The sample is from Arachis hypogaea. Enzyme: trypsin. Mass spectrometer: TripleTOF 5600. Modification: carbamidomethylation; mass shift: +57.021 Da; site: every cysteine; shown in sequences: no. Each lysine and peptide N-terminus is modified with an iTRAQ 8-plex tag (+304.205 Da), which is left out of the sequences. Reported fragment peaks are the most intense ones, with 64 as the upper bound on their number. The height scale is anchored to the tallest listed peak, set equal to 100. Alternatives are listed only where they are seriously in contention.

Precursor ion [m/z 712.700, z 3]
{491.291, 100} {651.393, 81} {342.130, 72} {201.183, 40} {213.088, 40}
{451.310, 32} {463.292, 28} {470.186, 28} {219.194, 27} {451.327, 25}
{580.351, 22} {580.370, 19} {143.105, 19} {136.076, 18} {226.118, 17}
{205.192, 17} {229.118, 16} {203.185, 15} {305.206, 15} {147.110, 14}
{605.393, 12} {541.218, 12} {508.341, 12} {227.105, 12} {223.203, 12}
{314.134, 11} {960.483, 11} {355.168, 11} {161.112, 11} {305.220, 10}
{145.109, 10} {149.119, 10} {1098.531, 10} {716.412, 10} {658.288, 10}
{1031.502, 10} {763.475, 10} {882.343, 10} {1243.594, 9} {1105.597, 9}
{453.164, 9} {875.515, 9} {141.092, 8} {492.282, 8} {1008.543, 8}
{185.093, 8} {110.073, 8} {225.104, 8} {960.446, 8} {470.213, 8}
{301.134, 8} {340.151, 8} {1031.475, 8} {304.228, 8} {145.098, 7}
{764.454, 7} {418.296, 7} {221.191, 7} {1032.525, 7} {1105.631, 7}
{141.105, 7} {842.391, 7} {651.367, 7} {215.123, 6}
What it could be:
1. WPQEDAPDEIAEK	very high
Modified residues: only the fixed ones; Formula: C81[13C]14H146N22[15N]2O31; Calculated mass: 2135.0996 Da; Bonds covered: 9 of 12; Residues whose order the peaks leave open: P2-Q3, E4-D5, E9-I10
Peak identities:
451.310  y1
580.370  y2
651.393  y3
1008.543  y6
1105.597  y7
491.291  b1
716.412  b3
960.483  b5
1031.502  b6
1243.594  b8
875.515  y5-18
463.292  a1
342.130  PDE internal
470.186  PQED internal